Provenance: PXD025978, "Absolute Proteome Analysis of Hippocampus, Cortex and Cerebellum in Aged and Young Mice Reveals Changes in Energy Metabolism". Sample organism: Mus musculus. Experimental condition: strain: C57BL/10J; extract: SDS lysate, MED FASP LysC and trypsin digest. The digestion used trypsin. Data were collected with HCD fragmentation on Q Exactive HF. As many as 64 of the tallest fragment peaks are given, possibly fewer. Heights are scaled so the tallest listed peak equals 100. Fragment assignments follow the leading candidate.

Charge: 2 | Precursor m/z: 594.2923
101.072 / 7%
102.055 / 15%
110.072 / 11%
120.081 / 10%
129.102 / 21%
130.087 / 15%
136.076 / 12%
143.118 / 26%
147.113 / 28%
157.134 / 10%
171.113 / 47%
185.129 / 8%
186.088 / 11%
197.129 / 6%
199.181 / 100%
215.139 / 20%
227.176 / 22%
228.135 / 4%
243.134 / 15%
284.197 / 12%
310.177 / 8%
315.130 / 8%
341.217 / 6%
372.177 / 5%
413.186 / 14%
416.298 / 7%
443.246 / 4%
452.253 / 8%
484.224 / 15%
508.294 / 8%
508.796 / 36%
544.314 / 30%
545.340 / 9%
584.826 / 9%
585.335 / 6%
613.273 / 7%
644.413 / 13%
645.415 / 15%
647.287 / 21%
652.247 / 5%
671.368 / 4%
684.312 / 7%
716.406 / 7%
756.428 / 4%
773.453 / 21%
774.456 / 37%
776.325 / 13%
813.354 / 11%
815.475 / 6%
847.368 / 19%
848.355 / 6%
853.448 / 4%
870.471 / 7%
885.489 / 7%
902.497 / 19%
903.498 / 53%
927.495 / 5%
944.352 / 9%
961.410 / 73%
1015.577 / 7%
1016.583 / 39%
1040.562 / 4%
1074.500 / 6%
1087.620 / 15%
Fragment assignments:
102.055,immonium E
129.102,y1-H2O
130.087,y1-NH3
136.076,immonium Y
147.113,y1
199.181,a2
227.176,b2
310.177,y2
315.130,internal NAE
341.217,b3
413.186,y3
484.224,y4
647.287,y5
776.325,y6
847.368,y7
961.410,y8
1074.500,y9
Ranking:
1. LINAEYACYK | 0.99
Elemental formula: C54H82N12O16S; Calculated monoisotopic mass: 1186.5692 Da; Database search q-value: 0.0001; Protein: Rap1 GTPase-activating protein 1 (Rap1gap, A2ALS5)
Apparently also in the isolation window: VALEEVERLK, 2+, precursor 593.35. Ions: b2 171.113, b3 284.197, y3 416.298, y4 545.340, y5 644.413, y6 773.453, y7 902.497, y8 1015.577